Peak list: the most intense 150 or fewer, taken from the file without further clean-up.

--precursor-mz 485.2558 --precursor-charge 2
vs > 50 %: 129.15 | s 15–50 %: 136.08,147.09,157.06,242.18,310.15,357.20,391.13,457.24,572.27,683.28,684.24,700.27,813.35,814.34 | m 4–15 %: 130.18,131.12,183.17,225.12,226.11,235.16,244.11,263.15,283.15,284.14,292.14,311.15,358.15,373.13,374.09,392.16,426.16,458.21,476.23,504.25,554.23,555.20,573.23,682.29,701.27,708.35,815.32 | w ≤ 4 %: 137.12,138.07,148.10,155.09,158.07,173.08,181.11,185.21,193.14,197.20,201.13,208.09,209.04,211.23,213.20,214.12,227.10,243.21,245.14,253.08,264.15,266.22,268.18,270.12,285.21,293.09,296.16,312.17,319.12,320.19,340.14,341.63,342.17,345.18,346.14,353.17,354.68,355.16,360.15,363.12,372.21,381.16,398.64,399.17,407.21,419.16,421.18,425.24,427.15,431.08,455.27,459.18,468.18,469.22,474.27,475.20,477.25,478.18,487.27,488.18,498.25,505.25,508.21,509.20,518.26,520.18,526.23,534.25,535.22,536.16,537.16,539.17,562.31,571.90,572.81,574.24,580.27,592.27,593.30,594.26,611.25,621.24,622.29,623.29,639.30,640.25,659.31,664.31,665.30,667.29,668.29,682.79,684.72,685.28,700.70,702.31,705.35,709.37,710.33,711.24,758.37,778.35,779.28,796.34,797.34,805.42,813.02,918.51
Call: GVLQDFYK (prob. 0.99)
Elemental formula: C46H68N10O13 | Monoisotopic mass: 968.4967 Da | Bond coverage: 6 of 7 | From protein: Alpha-1,4 glucan phosphorylase (Tery_3694, Q10YB9) | Taxon: Trichodesmium erythraeum | Precursor neutral mass: 968.497 Da | Order not fixed by the main ion series: G1-V2
What each peak is:
  129.15 a2
  813.35 y6
  683.28 y5-NH3
  572.27 y4
  700.27 y5
  310.15 y2
  814.34 y6 isotope
  457.24 y3
  157.06 b2
  136.08 imm. Y
  147.09 y1
  684.24 y5-NH3 isotope
  242.18 a3
  682.29 y5-H2O
  476.23 parent-H2O++
  458.21 y3 isotope
  554.23 y4-H2O
  292.14 y2-H2O
  270.12 b3

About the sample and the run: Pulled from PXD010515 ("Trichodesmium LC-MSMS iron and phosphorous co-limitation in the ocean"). This sample is of Trichodesmium erythraeum IMS101 origin. Recorded for this sample: strain: IMS101. Proteolytic enzyme: trypsin. Instrument of acquisition: Orbitrap Fusion. Fragment tolerance: 0.5 m/z.